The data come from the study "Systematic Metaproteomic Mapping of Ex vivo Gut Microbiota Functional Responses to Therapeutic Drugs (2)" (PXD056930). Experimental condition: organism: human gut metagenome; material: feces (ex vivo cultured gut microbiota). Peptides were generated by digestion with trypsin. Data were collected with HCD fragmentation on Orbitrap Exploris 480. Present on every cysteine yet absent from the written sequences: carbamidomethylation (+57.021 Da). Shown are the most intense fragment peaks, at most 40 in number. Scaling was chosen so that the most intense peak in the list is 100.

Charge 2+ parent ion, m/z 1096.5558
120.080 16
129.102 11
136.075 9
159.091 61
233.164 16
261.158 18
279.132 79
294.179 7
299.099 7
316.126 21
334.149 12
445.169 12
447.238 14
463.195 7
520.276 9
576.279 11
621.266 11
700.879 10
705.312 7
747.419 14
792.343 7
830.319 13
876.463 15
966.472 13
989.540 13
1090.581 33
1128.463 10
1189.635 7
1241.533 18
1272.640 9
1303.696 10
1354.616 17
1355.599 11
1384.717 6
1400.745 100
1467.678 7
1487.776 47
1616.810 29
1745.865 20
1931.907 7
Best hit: LFWEESPNVTLEARPEFK 99%
PTMs: none | Chemical formula: C102H150N24O30 | Monoisotopic mass: 2191.0950 Da | Mass error: +0.9 ppm | Bonds covered: 13 of 17 | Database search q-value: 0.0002 | Neutral mass: 2191.097 Da
Interpreted peaks:
m/z 120.080: Imm-F
m/z 129.102: y1-H2O
m/z 159.091: Imm-W
m/z 233.164: a2
m/z 261.158: b2
m/z 294.179: y2
m/z 316.126: int WE
m/z 445.169: int WEE
m/z 447.238: b3
m/z 463.195: int FWE
m/z 520.276: y4
m/z 576.279: b4
m/z 700.879: y12++
m/z 705.312: b5
m/z 747.419: y6
m/z 792.343: b6
m/z 876.463: y7
m/z 966.472: y16++
m/z 989.540: y8
m/z 1090.581: y9
m/z 1189.635: y10
m/z 1303.696: y11
m/z 1400.745: y12
m/z 1487.776: y13
m/z 1616.810: y14
m/z 1745.865: y15
m/z 1931.907: y16